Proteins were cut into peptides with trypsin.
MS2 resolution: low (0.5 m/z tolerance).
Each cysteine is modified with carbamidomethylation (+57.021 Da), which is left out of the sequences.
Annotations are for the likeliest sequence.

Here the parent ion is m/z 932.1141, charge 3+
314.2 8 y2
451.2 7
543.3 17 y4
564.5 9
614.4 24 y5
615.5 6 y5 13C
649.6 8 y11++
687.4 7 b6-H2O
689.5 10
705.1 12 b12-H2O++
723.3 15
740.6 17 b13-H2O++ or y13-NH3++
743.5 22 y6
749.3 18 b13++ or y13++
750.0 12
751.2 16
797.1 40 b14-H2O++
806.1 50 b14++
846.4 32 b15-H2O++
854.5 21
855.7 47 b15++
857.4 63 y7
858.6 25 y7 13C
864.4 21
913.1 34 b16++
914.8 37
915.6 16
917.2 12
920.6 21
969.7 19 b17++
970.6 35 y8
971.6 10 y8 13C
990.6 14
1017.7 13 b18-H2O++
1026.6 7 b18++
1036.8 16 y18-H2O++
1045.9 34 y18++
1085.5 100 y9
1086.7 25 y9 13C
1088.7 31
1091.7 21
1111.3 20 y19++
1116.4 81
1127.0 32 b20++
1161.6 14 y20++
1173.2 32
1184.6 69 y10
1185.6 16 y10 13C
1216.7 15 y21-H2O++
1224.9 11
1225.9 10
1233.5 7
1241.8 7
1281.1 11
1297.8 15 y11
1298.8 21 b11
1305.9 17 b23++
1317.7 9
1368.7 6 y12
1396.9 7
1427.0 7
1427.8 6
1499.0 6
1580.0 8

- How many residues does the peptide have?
  24 residues.

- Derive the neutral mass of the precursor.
  2793.320 Da, the result of (m/z minus 1.00728) times 3.

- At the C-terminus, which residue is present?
  Arginine (R)

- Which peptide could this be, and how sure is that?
  SEQQTMSELK[Label:13C(6)15N(2)]QQALVDINEANDER[Label:13C(6)15N(4)] - very strong

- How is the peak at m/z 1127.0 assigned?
  The ion b20++ accounts for m/z 1127.0: the first 20 residues (SEQQTMSELKQQALVDINEA), charge 2+.